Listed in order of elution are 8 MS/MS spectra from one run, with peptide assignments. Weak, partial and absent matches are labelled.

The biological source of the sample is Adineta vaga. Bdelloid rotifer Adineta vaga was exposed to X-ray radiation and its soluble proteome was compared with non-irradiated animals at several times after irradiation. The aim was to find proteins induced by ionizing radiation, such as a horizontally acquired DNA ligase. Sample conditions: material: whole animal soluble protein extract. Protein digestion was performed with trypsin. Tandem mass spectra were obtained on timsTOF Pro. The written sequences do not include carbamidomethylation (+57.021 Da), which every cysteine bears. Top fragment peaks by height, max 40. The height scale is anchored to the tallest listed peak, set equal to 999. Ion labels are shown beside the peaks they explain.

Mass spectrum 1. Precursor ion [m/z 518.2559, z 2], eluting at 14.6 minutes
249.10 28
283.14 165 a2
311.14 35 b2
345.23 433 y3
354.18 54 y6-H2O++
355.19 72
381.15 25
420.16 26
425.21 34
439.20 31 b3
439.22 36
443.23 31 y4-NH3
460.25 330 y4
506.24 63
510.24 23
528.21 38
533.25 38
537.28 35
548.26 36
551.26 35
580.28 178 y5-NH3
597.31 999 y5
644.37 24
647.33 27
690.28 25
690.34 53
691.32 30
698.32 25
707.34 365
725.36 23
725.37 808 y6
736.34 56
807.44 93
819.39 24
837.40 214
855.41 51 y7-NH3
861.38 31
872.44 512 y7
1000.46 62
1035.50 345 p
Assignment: YFQHDGLR [99%]

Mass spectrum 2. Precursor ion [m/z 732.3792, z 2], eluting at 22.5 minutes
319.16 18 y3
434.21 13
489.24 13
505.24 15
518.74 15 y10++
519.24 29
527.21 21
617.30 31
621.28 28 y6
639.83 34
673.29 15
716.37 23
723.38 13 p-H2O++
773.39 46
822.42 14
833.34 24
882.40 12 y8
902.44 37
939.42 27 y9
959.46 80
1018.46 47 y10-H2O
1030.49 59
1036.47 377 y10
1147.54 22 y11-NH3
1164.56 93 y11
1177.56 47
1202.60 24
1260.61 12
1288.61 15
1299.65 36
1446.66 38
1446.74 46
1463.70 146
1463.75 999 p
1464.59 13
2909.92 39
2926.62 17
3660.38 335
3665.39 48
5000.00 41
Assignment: SVLKPGNFTSNDGK [99%]
Likely co-fragmented peptide: TGQFAGDGVQEQAR, 2+, precursor 732.35. Ions: 505.24 b5 | 902.44 y8 | 959.46 y9 | 1030.49 y10 | 1177.56 y11

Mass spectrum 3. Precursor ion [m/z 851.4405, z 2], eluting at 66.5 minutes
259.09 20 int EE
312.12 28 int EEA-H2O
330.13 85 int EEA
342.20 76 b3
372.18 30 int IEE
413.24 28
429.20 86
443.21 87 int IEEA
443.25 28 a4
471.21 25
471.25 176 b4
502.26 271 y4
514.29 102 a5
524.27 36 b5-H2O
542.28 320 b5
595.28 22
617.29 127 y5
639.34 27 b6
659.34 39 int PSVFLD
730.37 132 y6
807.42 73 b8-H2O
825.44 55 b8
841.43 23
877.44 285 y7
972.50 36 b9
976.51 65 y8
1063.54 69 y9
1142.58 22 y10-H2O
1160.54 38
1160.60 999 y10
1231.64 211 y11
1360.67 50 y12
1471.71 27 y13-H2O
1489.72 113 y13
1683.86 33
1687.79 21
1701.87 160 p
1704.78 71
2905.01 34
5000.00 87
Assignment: VIEEAPSVFLDPETR [99%]

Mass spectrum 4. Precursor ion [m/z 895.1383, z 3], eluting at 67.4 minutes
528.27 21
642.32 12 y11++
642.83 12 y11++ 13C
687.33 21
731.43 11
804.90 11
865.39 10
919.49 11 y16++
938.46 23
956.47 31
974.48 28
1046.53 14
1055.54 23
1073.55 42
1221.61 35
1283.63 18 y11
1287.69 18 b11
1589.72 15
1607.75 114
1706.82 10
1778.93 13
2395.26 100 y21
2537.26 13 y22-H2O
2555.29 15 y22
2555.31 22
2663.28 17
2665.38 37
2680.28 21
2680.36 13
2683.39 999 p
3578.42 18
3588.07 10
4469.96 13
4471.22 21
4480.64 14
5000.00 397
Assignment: KCPFEAITIINLPSNLDKDTTHR [60%]

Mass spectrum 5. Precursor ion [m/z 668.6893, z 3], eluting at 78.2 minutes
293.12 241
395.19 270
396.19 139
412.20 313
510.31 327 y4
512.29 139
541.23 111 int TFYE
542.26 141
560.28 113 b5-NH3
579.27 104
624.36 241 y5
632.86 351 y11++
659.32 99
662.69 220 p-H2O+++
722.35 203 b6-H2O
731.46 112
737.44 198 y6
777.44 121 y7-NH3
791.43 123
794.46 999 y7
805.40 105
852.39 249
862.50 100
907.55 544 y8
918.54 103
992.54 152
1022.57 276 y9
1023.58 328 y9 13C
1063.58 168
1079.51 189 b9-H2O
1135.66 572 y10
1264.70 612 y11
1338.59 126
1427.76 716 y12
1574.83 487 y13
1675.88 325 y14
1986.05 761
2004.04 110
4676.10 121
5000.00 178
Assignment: QSLTFYELDLGLNHVVR [99%]

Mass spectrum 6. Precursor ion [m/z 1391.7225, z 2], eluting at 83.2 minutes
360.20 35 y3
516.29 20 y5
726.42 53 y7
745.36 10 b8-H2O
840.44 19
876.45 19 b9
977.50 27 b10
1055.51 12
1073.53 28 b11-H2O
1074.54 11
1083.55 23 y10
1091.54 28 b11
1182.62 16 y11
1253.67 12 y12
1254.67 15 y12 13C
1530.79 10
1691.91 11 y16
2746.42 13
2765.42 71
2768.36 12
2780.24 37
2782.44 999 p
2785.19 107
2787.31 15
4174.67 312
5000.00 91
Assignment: MSAATLSTLTNPEVIAVNQDPLGVQGR [90%]

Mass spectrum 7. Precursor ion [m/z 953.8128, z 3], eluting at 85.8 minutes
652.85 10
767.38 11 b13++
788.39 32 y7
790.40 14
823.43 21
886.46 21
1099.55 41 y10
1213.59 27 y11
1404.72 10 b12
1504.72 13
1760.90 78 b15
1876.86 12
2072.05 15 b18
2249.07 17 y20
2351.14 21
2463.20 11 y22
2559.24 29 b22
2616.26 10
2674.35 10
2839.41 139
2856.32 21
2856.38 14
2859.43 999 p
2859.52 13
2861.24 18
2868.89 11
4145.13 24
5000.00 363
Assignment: WPLLTDVNNHLTELNPDVPDFQPGK [70%] or WPIIVDTNNHLTELNPDVPDFQPGK [20%]
More than one peptide fits the precursor and some of the fragments.

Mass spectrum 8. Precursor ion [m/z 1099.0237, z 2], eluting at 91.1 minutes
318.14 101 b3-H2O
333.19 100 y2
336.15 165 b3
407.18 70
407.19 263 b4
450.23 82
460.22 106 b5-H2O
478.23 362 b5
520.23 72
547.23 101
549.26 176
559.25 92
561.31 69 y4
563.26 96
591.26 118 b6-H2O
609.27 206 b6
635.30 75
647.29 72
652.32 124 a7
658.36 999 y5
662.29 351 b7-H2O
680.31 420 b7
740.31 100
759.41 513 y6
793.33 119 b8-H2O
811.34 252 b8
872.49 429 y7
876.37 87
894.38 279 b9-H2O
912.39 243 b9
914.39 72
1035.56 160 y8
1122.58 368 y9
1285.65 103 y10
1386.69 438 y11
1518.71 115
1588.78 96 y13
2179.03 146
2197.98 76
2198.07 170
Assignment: ATYAAMAMTYSYLTPDLWK [99%]